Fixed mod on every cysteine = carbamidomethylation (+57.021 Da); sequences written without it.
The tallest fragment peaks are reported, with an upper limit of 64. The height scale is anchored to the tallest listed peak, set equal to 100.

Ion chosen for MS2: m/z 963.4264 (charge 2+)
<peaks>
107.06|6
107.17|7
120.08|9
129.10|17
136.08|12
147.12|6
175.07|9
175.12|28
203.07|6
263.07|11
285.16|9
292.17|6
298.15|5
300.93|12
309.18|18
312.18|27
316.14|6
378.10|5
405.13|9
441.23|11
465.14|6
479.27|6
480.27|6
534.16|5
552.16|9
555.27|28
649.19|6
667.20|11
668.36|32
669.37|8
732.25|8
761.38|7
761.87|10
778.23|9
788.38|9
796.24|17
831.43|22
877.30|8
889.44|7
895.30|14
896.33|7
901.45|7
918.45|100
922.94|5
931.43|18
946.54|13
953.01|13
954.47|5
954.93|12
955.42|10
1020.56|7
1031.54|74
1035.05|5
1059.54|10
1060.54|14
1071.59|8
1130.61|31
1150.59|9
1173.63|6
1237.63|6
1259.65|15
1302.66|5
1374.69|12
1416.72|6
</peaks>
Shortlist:
* DSSDM[+15.9949]DEVISYLNEHR | near certain, 99%
Formula: C78H120N22O33S; Calculated mass: 1924.8109 Da; Precursor mass error: +14.2 ppm; Backbone bonds with an ion: 12 of 15; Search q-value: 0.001; Source protein: LTA synthase family protein (RAK27_01145, A0AAW9K4K4); Observed mass: 1924.838 Da; Order not fixed by the main ion series: D1-S2, S3-D4, S10-Y11
Peak identities:
mz,ion
136.08,immonium Y
175.07,a2
175.12,y1
203.07,b2
263.07,int. DM[+15.9949]
312.18,y2
378.10,int. DM[+15.9949]D
405.13,b4
441.23,y3
465.14,int. SDM[+15.9949]D
534.16,b5-H2O
552.16,b5
555.27,y4
667.20,b6
668.36,y5
778.23,b7-H2O
796.24,b7
877.30,b8-H2O
895.30,b8
918.45,y7
931.43,p-CH4SO²⁺
1031.54,y8
1130.61,y9
1259.65,y10
1374.69,y11

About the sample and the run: Protein digestion was performed with trypsin. The spectra come from Q Exactive HF-X, and fragmentation was by HCD.